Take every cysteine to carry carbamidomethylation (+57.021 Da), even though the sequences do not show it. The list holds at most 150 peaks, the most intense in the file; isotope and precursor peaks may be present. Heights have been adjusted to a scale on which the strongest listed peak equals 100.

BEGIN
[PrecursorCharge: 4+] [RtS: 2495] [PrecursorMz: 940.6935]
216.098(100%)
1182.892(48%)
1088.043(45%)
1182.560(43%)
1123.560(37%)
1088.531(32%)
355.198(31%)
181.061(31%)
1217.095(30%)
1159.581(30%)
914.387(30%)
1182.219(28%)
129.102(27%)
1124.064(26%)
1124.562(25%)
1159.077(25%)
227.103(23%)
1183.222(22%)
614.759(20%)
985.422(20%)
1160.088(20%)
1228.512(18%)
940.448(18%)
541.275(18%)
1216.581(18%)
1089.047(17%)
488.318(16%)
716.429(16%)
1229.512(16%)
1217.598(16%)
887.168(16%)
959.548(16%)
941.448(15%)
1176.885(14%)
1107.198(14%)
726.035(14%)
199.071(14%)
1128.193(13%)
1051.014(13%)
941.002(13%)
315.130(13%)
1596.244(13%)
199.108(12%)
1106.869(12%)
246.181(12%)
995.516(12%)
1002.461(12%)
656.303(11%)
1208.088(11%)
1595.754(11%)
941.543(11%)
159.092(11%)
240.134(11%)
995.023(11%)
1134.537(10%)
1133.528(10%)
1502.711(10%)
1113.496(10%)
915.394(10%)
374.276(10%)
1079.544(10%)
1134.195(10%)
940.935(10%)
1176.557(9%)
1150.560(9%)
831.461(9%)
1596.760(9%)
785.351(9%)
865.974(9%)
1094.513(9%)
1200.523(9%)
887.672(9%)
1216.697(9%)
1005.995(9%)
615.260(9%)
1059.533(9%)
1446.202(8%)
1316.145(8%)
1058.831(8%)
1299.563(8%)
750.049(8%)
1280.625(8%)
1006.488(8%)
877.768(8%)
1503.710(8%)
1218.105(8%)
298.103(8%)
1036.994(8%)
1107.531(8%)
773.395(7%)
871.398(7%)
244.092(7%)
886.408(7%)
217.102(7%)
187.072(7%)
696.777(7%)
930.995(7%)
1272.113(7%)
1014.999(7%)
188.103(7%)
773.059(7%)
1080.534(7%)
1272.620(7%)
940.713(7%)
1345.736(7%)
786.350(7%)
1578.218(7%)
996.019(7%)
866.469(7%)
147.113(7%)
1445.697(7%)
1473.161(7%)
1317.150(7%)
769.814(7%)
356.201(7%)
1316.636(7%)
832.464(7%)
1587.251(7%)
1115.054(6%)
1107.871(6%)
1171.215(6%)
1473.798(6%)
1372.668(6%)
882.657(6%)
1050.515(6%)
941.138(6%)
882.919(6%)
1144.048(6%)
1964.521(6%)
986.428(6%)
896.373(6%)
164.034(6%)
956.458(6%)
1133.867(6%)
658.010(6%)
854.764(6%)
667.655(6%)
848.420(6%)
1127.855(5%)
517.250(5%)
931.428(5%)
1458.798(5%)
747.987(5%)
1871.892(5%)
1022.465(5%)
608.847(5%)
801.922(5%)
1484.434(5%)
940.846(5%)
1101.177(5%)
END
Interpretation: SQPEKWDEEAQDAAGEEEKEQEKEKDVENKVK
Estimated probability: 99%
Monoisotopic mass: 3758.7395 Da
Mass error: +1.4 ppm
Bonds covered: 25 of 31
Protein's organism: Homo sapiens
Neutral mass: 3758.745 Da
What each peak is: y1-H2O at 129.102; y1 at 147.113; Imm-W at 159.092; DA internal at 187.072; a2 at 188.103; b2-NH3 at 199.071; PE-CO internal at 199.108; b2 at 216.098; b2 13C at 217.102; PE internal at 227.103; QD internal at 244.092; y2 at 246.181; AQD internal at 315.130; PEK internal at 355.198; PEK internal 13C at 356.201; y3 at 374.276; y4 at 488.318; PEKW internal at 541.275; y10++ at 608.847; PEKWD internal at 656.303; y6 at 716.429; y20+++ at 773.059; y20+++ 13C at 773.395; PEKWDE internal at 785.351; PEKWDE internal 13C at 786.350; y13++ at 801.922; y7 at 831.461; y7 13C at 832.464; y14++ at 865.974; y14++ 13C at 866.469; b7 at 871.398; y23+++ at 877.768; y8 at 959.548; y16++ at 995.023; y16++ 13C at 995.516; y16++ 13C2 at 996.019; y17-H2O++ at 1050.515; y17-NH3++ at 1051.014; y17++ at 1059.533; y18-NH3++ at 1079.544; y18++ at 1088.043; y28+++ at 1106.869; y28+++ 13C at 1107.198; y28+++ 13C2 at 1107.531; y28+++ 13C3 at 1107.871; y19-NH3++ at 1115.054; y19++ at 1123.560; y19++ 13C at 1124.064; y19++ 13C2 at 1124.562; y20-NH3++ at 1150.560; y20++ at 1159.077; y20++ 13C at 1159.581; y20++ 13C2 at 1160.088; y30+++ at 1182.219; y30+++ 13C at 1182.560; y30+++ 13C2 at 1182.892; y30+++ 13C3 at 1183.222; b10 at 1200.523; y21-NH3++ at 1208.088; y21++ at 1216.581; y10 at 1216.697; y22-NH3++ at 1272.113; y22-NH3++ 13C at 1272.620; y22++ at 1280.625; y23++ at 1316.145; y23++ 13C at 1316.636; y11 at 1345.736; y12 at 1473.798; y26++ at 1502.711; y27-NH3++ at 1587.251; y27++ at 1595.754; y27++ 13C at 1596.244

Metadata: The sample was obtained from Homo sapiens. Digestion was done with trypsin. Precursors were fragmented using HCD.